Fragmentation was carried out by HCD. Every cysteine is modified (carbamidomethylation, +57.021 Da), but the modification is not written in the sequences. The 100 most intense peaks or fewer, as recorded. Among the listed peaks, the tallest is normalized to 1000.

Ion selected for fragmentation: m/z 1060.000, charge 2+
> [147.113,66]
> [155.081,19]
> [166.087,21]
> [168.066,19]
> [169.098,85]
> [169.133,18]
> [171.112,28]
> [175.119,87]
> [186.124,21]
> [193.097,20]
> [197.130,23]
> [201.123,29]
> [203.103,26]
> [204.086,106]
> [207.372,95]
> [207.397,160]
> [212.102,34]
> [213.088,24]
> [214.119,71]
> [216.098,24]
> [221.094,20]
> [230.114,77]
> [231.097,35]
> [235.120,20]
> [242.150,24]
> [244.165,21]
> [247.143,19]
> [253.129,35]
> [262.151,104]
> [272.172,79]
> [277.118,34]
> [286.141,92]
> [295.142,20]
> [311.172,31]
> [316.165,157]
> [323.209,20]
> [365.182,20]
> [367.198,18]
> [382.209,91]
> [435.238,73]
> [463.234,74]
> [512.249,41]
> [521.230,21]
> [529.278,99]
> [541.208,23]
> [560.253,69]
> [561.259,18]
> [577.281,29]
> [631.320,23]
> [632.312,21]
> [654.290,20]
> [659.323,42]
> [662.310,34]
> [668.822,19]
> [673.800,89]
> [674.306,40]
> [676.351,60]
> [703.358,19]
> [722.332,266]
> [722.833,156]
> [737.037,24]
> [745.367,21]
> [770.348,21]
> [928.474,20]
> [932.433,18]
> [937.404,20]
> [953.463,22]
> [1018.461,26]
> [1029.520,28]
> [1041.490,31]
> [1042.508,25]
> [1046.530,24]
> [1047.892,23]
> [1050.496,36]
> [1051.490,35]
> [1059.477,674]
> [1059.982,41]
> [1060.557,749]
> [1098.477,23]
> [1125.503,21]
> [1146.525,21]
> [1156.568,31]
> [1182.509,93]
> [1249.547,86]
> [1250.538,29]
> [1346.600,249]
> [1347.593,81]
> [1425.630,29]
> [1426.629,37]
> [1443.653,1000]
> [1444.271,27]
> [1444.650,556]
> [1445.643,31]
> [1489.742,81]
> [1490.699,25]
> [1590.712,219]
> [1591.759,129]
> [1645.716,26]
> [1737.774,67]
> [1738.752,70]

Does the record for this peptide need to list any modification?
Negative.

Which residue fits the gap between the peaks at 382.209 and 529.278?
Subtraction gives 147.069, which matches the residue mass of phenylalanine (F) (147.068).

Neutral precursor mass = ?
Applying (m/z − 1.00728) × 2 yields 2117.985 Da.

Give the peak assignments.
1443.65 y14 | 1444.65 y14 isotope | 722.33 y14 2+ | 1346.60 y13 | 1590.71 y15 | 316.17 int(PAF) | 722.83 y14 2+ isotope | 262.15 y2 | 529.28 b5 | 286.14 int(PTS) | 382.21 b4 | 673.80 y13 2+ | 175.12 y1 | 1249.55 y12 | 169.10 int(PA) | 1347.59 y13 isotope | 463.23 int(PAFF) | 214.12 b2 | 1737.77 y16 | 676.35 b6 | 659.32 b6-NH3 | 512.25 b5-NH3 | 674.31 y13 2+ isotope | 1426.63 y14-NH3 | 662.31 y6 | 212.10 int(NP) | 311.17 b3 | 1445.64 y14 2nd isotope | 1425.63 y14-H2O | 216.10 int(TN) | 186.12 a2 | 365.18 b4-NH3 | 937.40 y9 | 295.14 int(FF)

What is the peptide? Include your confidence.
{"VNPAFFPPPTNSGMPTSDSR": "99%"}

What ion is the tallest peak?
mz=1443.653; ion=y14; description=the last 14 residues (PPPTNSGMPTSDSR), charge 1+